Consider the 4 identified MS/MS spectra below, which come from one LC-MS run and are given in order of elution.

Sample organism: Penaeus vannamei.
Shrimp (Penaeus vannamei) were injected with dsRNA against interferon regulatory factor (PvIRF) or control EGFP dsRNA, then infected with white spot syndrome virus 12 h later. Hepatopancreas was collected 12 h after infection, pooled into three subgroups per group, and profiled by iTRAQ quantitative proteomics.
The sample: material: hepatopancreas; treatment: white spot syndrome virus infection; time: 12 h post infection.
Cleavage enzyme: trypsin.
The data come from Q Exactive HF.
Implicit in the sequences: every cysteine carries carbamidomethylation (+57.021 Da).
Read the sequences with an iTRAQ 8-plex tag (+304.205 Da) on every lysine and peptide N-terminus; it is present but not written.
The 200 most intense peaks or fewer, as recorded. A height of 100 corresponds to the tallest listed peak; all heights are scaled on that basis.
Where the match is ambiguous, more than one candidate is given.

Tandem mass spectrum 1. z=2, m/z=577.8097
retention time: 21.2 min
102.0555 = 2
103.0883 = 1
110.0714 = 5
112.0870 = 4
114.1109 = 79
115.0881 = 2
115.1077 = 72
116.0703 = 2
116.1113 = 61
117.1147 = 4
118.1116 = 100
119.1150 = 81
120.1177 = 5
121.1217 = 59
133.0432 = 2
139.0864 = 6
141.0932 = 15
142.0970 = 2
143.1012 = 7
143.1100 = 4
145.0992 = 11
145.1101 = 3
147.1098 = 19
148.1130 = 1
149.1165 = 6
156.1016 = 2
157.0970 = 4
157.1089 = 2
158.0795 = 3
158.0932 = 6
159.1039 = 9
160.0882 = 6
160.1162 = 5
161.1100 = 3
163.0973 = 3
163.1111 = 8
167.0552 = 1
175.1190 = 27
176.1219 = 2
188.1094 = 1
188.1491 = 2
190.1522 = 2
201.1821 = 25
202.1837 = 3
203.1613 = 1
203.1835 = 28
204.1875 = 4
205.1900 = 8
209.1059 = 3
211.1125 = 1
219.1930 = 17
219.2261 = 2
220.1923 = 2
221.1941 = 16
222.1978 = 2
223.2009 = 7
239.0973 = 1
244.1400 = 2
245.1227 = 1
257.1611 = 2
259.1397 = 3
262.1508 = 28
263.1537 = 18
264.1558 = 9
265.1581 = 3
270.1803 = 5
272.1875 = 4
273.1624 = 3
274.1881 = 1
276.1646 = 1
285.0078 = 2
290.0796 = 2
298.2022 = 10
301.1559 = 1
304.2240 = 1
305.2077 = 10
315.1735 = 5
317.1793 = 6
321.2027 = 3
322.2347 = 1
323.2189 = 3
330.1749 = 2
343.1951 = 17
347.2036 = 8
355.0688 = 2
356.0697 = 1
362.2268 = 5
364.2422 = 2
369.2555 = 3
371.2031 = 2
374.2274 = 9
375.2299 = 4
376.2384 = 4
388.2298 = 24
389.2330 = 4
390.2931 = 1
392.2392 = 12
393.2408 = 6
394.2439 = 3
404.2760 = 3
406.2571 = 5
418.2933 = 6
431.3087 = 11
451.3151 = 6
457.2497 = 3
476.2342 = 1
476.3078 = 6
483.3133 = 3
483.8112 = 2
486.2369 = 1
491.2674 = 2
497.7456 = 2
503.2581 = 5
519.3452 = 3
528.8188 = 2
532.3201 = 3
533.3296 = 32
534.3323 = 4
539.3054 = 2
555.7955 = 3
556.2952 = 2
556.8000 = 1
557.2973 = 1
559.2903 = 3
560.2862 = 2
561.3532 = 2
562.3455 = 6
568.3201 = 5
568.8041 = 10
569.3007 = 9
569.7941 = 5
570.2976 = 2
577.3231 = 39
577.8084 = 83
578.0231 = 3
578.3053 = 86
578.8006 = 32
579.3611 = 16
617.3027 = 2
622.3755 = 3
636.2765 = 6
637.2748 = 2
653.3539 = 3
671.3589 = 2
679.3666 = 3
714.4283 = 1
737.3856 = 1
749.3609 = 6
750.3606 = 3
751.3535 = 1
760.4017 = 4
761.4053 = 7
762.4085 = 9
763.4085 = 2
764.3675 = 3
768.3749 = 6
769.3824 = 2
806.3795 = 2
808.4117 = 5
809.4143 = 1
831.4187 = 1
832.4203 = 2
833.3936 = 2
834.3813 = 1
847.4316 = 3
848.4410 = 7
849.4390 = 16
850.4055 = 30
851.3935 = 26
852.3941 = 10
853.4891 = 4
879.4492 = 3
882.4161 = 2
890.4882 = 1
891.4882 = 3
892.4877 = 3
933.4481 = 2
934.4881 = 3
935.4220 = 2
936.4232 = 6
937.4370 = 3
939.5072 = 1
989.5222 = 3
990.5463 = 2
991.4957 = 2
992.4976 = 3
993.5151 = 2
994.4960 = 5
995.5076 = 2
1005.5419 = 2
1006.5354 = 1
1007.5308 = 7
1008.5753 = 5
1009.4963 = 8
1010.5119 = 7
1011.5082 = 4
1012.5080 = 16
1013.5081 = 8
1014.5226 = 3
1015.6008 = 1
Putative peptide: TLCEATR
Certainty: 0.90
Alternative assignments: none
Cleavages seen: 6 of 6
Protein: Putative CD81 protein (C7M84_009155, A0A423T7P8)
Organism: Penaeus vannamei
Order taken from the database: none
Peak identities: 175.1190 [y1 +R]; 276.1646 [y2 +T]; 347.2036 [y3 +A]; 636.2765 [y5 +CE]; 749.3609 [y6 +L]; 406.2571 [b1 +T]; 519.3452 [b2 +L]; 679.3666 [b3 +C]; 808.4117 [b4 +E]; 879.4492 [b5 +A]; 157.1089 [y1-H2O]; 158.0932 [y1-NH3]; 259.1397 [y2-NH3]; 330.1749 [y3-NH3]; 568.8041 [p-H2O++]; 577.8084 [p++]; 102.0555 [E immonium]; 112.0870 [R-NH3 immonium]; 133.0432 [C(cam) immonium]; 114.1109 [reporter]; 115.1077 [reporter]; 116.1113 [reporter]; 117.1147 [reporter]; 118.1116 [reporter]; 119.1150 [reporter]; 120.1177 [reporter]; 121.1217 [reporter]; 176.1219 [y1 isotope]; 569.3007 [p-H2O++ isotope]; 578.3053 [p++ isotope]; 637.2748 [y5 isotope]; 750.3606 [y6 isotope]; 809.4143 [b4 isotope]

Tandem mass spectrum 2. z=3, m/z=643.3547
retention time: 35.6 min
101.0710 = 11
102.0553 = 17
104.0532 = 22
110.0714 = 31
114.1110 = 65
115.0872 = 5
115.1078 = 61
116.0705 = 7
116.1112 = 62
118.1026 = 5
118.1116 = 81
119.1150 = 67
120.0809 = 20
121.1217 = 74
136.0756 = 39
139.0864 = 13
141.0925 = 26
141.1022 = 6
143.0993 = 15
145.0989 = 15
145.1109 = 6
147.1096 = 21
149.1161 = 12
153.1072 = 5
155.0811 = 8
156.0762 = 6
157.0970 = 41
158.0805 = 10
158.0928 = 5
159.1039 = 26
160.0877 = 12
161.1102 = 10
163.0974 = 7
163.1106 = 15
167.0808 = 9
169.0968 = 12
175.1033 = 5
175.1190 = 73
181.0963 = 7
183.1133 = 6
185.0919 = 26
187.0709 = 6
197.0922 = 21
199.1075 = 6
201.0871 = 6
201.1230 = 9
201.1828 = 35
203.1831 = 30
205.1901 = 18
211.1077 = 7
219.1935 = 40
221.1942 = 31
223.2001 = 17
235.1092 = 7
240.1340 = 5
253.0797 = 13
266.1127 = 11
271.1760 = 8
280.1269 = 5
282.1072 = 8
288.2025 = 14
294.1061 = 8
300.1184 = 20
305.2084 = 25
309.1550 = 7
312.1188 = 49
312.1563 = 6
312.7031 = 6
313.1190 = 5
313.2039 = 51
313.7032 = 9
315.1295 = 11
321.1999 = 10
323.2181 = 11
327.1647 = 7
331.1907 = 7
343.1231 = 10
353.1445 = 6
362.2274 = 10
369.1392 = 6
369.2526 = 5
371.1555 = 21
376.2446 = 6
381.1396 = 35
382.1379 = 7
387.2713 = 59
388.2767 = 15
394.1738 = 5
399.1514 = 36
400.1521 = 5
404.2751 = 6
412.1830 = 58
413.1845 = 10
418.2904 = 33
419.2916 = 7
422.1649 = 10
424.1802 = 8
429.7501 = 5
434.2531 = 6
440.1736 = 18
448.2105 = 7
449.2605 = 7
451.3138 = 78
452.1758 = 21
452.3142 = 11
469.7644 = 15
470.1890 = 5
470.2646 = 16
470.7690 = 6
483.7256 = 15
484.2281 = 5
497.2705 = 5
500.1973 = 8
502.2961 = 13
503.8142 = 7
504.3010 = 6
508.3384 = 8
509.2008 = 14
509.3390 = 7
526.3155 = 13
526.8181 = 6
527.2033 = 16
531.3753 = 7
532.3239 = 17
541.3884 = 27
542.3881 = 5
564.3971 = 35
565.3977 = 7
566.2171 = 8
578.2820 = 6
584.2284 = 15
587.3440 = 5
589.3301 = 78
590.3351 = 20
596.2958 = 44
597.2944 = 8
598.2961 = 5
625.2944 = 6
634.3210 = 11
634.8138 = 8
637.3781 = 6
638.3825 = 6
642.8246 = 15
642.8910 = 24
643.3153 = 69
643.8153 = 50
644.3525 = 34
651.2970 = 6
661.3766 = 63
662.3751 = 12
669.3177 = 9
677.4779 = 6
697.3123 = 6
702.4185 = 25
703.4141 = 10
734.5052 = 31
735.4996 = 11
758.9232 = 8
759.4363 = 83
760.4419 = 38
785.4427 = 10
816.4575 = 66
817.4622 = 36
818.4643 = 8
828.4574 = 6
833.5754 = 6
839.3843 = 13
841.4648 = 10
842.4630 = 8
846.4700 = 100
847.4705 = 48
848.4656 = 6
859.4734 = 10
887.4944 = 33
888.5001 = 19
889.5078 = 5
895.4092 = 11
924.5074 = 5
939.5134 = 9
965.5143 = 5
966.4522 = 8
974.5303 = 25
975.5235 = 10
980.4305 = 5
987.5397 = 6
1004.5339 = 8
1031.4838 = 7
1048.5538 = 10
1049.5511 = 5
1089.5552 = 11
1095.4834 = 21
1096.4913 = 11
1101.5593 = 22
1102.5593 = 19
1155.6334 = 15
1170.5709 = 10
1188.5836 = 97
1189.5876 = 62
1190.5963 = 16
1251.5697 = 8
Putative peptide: GSM[Oxidation]PSDAEVGLLK
Certainty: 0.90
Alternative assignments: none
Cleavages seen: 9 of 12
Protein: Peptidase M60 domain-containing protein (C7M84_018878, A0A423SGB9)
Organism: Penaeus vannamei
Order taken from the database: P4-D6, A7-E8
Peak identities: 451.3138 [y1 +K]; 564.3971 [y2 +L]; 677.4779 [y3 +L]; 734.5052 [y4 +G]; 833.5754 [y5 +V]; 362.2274 [b1 +G]; 449.2605 [b2 +S]; 596.2958 [b3 +M[Oxidation]]; 895.4092 [b6 +PSD]; 1095.4834 [b8 +AE]; 1251.5697 [b10 +VG]; 578.2820 [b3-H2O]; 1031.4838 [b8-CH4SO]; 102.0553 [E immonium]; 104.0532 [M immonium]; 305.2084 [cleaved tag]; 114.1110 [reporter]; 115.1078 [reporter]; 116.1112 [reporter]; 118.1026 [reporter]; 118.1116 [reporter]; 119.1150 [reporter]; 121.1217 [reporter]; 452.3142 [y1 isotope]; 565.3977 [y2 isotope]; 597.2944 [b3 isotope]; 598.2961 [b3 2nd isotope]; 1096.4913 [b8 isotope]

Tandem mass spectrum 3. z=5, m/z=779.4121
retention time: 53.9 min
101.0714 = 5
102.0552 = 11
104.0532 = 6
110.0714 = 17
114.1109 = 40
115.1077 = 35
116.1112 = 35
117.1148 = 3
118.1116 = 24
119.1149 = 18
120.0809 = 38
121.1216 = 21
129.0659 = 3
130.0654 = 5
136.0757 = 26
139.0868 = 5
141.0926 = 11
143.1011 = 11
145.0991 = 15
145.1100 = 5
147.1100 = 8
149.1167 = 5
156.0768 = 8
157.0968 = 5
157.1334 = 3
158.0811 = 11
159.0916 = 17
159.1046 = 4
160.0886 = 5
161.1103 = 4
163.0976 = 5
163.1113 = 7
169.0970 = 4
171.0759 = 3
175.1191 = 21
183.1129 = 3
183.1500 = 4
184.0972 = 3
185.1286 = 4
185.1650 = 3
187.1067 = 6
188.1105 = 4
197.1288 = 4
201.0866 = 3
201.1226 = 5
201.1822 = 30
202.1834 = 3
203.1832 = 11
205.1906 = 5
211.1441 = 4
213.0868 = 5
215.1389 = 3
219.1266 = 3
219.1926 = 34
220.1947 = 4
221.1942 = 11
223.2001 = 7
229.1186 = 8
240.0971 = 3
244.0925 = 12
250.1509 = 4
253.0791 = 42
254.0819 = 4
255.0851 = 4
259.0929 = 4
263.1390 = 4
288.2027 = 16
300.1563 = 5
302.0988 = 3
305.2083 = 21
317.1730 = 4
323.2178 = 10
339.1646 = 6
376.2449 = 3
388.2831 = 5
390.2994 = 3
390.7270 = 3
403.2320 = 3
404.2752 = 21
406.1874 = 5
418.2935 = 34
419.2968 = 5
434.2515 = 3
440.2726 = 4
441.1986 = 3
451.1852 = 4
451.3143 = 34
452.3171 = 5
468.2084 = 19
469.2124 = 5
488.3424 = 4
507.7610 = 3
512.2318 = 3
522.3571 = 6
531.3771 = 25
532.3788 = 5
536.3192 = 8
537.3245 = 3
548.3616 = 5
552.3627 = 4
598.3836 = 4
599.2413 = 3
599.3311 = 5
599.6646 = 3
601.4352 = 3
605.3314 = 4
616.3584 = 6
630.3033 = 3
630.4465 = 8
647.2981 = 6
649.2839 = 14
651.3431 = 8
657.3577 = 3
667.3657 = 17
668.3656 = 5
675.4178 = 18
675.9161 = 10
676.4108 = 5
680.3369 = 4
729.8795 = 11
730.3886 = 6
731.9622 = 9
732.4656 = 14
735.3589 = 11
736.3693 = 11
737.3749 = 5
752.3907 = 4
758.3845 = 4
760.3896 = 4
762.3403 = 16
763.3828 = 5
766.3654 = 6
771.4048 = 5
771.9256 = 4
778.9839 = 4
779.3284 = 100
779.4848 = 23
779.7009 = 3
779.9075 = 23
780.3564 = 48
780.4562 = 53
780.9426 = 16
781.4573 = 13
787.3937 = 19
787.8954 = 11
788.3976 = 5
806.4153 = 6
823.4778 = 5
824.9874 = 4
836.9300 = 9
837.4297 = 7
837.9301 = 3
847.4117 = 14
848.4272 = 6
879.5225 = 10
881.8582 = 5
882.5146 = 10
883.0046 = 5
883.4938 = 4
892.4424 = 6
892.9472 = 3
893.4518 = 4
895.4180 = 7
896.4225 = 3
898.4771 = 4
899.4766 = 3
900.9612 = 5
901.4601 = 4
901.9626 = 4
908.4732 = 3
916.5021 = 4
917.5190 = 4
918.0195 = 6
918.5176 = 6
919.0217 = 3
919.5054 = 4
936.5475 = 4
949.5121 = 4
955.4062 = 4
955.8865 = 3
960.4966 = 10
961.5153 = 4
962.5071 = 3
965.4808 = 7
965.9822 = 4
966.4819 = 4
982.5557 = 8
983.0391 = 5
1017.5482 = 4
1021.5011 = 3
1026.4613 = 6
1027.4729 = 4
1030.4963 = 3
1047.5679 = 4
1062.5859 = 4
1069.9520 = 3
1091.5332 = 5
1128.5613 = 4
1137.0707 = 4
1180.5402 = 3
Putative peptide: IIVGDDKLADDAEEQVDKMEDDTFLR
Certainty: 0.99
Alternative assignments: none
Cleavages seen: 22 of 25
Protein: DNA-directed RNA polymerase subunit (C7M84_017118, A0A423SL49)
Organism: Penaeus vannamei
Order taken from the database: G4-D6, T23-F24
Peak identities: 175.1191 [y1 +R]; 288.2027 [y2 +L]; 536.3192 [y4 +TF]; 651.3431 [y5 +D]; 766.3654 [y6 +D]; 895.4180 [y7 +E]; 1026.4613 [y8 +M]; 729.8795 [y9++ +K]; 787.3937 [y10++ +D]; 836.9300 [y11++ +V]; 900.9612 [y12++ +Q]; 965.4808 [y13++ +E]; 1180.5402 [y17++]; 418.2935 [b1 +I]; 531.3771 [b2 +I]; 630.4465 [b3 +V]; 917.5190 [b6 +GDD]; 675.4178 [b7++ +K]; 731.9622 [b8++ +L]; 824.9874 [b10++ +AD]; 882.5146 [b11++ +D]; 918.0195 [b12++ +A]; 982.5557 [b13++ +E]; 317.1730 [y5-H2O++]; 892.4424 [y12-NH3++]; 1021.5011 [y14-NH3++]; 390.2994 [a1]; 300.1563 [int(LAD)]; 302.0988 [int(ADD)]; 101.0714 [Q immonium]; 102.0552 [E immonium]; 104.0532 [M immonium]; 114.1109 [reporter]; 115.1077 [reporter]; 116.1112 [reporter]; 117.1148 [reporter]; 118.1116 [reporter]; 119.1149 [reporter]; 121.1216 [reporter]; 419.2968 [b1 isotope]; 532.3788 [b2 isotope]; 537.3245 [y4 isotope]; 675.9161 [b7++ isotope]; 732.4656 [b8++ isotope]; 787.8954 [y10++ isotope]; 788.3976 [y10++ 2nd isotope]; 837.4297 [y11++ isotope]; 837.9301 [y11++ 2nd isotope]; 892.9472 [y12-NH3++ isotope]; 893.4518 [y12-NH3++ 2nd isotope]; 896.4225 [y7 isotope]; 901.4601 [y12++ isotope]; 901.9626 [y12++ 2nd isotope]; 918.5176 [b12++ isotope]; 919.0217 [b12++ 2nd isotope]; 965.9822 [y13++ isotope]; 966.4819 [y13++ 2nd isotope]; 1027.4729 [y8 isotope]

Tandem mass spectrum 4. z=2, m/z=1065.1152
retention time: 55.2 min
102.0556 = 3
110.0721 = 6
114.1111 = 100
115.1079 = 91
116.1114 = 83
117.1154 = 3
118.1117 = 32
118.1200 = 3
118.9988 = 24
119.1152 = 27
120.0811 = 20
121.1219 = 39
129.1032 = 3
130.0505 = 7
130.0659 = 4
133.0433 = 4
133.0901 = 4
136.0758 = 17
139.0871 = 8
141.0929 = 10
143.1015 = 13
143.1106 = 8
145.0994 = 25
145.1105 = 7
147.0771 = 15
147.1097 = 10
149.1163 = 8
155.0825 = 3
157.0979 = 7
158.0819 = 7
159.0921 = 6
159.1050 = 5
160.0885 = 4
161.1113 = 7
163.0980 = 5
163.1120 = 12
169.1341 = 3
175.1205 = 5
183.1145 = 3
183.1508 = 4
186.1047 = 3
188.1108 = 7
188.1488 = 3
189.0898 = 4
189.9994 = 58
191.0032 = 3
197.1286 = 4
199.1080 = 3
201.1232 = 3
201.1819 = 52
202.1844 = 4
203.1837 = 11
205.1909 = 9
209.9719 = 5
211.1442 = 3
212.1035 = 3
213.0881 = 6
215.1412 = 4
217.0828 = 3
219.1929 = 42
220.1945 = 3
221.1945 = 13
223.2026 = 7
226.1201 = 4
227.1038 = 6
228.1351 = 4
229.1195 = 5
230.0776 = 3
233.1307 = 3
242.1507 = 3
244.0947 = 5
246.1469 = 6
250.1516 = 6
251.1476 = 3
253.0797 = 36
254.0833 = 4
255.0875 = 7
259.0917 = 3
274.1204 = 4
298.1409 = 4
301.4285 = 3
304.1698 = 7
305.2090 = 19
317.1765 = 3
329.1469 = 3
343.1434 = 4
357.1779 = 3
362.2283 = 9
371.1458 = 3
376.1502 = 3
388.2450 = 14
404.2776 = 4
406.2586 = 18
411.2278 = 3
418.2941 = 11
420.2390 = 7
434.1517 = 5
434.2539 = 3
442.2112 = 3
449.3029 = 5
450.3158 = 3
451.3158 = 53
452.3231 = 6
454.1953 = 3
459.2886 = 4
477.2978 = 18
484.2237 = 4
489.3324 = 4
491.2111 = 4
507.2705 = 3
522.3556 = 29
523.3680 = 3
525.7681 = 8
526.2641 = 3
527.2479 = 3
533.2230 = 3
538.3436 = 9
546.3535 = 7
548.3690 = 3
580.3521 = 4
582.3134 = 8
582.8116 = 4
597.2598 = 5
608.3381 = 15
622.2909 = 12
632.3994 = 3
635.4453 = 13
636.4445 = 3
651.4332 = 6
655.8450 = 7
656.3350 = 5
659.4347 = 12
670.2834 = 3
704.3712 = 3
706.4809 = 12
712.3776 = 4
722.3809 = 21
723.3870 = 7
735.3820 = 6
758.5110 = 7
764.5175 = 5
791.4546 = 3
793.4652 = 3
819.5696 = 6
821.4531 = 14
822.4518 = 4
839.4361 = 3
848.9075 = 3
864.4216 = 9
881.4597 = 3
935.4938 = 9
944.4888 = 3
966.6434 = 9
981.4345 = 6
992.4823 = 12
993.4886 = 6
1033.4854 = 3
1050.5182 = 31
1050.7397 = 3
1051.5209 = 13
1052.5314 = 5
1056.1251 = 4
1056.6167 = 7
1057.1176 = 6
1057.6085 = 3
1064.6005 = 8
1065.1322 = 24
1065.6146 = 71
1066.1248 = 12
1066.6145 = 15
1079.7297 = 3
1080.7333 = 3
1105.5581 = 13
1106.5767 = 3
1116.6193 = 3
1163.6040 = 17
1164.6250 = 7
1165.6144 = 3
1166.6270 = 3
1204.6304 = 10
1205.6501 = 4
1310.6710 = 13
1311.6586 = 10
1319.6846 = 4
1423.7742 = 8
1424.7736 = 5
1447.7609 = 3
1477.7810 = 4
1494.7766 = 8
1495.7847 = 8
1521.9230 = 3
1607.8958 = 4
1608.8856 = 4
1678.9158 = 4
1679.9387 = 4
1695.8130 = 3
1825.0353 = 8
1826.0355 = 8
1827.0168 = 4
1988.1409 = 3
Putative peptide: TAMNVNDIFLAIAK
Certainty: 0.99
Alternative assignments: none
Cleavages seen: 13 of 13
Order taken from the database: none
Peak identities: 451.3158 [y1 +K]; 522.3556 [y2 +A]; 635.4453 [y3 +I]; 706.4809 [y4 +A]; 819.5696 [y5 +L]; 966.6434 [y6 +F]; 1079.7297 [y7 +I]; 406.2586 [b1 +T]; 477.2978 [b2 +A]; 608.3381 [b3 +M]; 722.3809 [b4 +N]; 821.4531 [b5 +V]; 935.4938 [b6 +N]; 1050.5182 [b7 +D]; 1163.6040 [b8 +I]; 1310.6710 [b9 +F]; 1423.7742 [b10 +L]; 1494.7766 [b11 +A]; 1607.8958 [b12 +I]; 1678.9158 [b13 +A]; 459.2886 [b2-H2O]; 704.3712 [b4-H2O]; 1033.4854 [b7-NH3]; 1477.7810 [b11-NH3]; 449.3029 [a2]; 580.3521 [a3]; 1056.1251 [p-H2O++]; 1056.6167 [p-NH3++]; 329.1469 [int(VND)]; 114.1111 [reporter]; 115.1079 [reporter]; 116.1114 [reporter]; 117.1154 [reporter]; 118.1117 [reporter]; 118.1200 [reporter]; 119.1152 [reporter]; 121.1219 [reporter]; 452.3231 [y1 isotope]; 636.4445 [y3 isotope]; 723.3870 [b4 isotope]; 822.4518 [b5 isotope]; 1051.5209 [b7 isotope]; 1052.5314 [b7 2nd isotope]; 1057.1176 [p-NH3++ isotope]; 1080.7333 [y7 isotope]; 1424.7736 [b10 isotope]; 1495.7847 [b11 isotope]; 1608.8856 [b12 isotope]